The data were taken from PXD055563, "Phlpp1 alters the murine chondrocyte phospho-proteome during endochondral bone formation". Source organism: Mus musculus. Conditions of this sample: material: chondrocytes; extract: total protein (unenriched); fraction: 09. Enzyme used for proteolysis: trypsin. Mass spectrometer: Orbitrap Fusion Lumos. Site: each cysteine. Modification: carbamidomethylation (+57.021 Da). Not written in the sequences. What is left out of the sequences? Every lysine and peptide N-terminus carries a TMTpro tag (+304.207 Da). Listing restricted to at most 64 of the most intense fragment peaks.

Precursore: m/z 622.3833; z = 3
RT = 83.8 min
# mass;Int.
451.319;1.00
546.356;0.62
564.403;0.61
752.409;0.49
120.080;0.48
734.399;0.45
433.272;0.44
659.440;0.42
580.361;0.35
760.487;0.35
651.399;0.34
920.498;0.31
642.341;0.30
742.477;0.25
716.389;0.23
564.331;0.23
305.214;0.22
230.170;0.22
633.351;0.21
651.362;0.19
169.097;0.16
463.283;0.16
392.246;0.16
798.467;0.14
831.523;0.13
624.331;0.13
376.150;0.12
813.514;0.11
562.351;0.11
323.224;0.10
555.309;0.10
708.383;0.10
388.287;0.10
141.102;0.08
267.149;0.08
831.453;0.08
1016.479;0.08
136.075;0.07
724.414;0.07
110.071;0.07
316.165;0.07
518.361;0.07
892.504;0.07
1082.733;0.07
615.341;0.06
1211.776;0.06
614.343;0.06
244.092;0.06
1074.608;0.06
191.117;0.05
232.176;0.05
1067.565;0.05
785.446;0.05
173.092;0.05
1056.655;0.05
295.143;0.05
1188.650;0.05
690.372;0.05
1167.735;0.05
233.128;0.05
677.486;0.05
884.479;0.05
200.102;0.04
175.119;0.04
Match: QIITAQDNIIK (99%)
Mods: only the fixed ones
Chemical formula: C71[13C]14H147N17[15N]4O24
Precursor mass error: +0.1 ppm
Matched intensity: 40%
Backbone bonds with an ion: 9 of 10
Protein match: Structural maintenance of chromosomes protein 2 (Smc2, Q8CG48)
Location: 880-890
Taxon: Mus musculus
Precursor neutral mass: 1864.128 Da
Annotation: 173.092: int(TA); 200.102: int(AQ); 244.092: int(QD); 305.214: tag ion; 433.272: b1; 451.319: y1; 518.361: a2; 546.356: b2; 564.403: y2; 659.440: b3; 677.486: y3; 742.477: b4-H2O; 760.487: b4; 813.514: b5-H2O; 831.523: b5; 1074.608: b7; 1188.650: b8